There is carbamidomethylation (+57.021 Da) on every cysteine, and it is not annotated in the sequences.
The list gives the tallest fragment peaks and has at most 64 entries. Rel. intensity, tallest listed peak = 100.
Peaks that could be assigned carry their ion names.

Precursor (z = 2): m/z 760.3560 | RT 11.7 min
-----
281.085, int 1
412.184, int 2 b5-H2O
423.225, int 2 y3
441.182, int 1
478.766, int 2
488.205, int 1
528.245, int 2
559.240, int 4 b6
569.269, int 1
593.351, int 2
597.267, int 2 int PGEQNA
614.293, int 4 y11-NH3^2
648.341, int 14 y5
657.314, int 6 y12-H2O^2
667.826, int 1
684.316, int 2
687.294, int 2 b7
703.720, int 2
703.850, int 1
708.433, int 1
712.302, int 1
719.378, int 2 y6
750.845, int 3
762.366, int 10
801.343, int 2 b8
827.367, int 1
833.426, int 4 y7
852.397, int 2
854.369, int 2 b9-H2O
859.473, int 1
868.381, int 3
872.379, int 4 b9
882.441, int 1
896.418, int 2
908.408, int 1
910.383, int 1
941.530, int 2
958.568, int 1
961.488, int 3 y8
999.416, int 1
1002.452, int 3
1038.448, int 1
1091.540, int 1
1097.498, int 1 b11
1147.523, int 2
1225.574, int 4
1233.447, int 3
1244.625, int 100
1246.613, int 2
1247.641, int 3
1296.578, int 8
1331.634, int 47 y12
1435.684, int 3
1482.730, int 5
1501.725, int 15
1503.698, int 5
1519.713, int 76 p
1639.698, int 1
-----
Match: STSPGEQNAPQFEK, probability 99%
Theoretical neutral mass: 1518.6951 Da; Share of listed intensity explained: 46%; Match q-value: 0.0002; Measured neutral mass: 1518.697 Da

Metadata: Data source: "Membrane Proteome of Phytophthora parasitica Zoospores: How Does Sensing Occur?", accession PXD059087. Derived from Phytophthora nicotianae. Digested with trypsin. Instrument of acquisition: timsTOF Pro.